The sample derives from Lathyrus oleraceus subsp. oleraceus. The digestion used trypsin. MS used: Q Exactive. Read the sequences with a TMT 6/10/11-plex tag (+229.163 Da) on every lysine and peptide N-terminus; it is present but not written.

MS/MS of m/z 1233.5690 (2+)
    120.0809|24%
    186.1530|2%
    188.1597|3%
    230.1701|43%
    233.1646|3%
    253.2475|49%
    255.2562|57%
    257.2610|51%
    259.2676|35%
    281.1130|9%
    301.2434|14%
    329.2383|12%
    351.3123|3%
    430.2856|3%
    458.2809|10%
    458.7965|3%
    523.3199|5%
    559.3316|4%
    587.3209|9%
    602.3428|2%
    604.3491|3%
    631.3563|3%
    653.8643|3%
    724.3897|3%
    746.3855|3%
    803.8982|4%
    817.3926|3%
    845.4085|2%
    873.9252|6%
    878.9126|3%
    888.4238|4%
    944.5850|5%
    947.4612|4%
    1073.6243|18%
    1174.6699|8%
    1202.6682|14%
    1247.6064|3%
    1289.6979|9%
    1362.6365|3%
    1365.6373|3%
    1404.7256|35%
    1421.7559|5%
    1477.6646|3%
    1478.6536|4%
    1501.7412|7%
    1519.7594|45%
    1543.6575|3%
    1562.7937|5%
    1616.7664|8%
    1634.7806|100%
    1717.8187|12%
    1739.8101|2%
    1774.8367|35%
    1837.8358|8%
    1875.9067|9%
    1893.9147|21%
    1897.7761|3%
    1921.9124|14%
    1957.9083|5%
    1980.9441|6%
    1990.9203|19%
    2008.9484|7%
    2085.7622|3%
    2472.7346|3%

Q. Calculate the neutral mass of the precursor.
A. Subtract 1.00728 from the m/z and multiply the result by 2: 2465.123 Da.

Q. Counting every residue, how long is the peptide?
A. 17 residues long.

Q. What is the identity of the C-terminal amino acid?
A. Aspartate, i.e. D.

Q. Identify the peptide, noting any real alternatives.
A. VEEKEESDDDM(+15.99)GFSLFD
Estimated confidence: high

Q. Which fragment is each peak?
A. 120.08 = F immonium | 230.17 = intact tag | 281.11 = y2 | 301.24 = a1 | 329.24 = b1 | 430.29 = a2 | 458.28 = b2 | 559.33 = a3 | 587.32 = b3 | 944.59 = b4 | 1073.62 = b5 | 1174.67 = a6 | 1202.67 = b6 | 1289.70 = b7 | 1404.73 = b8 | 1501.74 = b9-H2O | 1519.76 = b9 | 1616.77 = b10-H2O | 1634.78 = b10 | 1717.82 = b11-CH4SO | 1774.84 = b12-CH4SO | 1921.91 = b13-CH4SO | 2008.95 = b14-CH4SO

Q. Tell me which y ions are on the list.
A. y2.

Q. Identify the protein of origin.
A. Uncharacterized protein (KIW84_057178, A0A9D5AMG1, Pisum sativum), residues 99 to 115 (not unique: other genes encoding it, 2).

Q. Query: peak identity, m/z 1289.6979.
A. Assignment for m/z 1289.6979: b7, i.e. the first 7 residues (VEEKEES), charge 1+.

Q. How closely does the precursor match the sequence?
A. Expected m/z 1233.5672; deviation +1.5 ppm.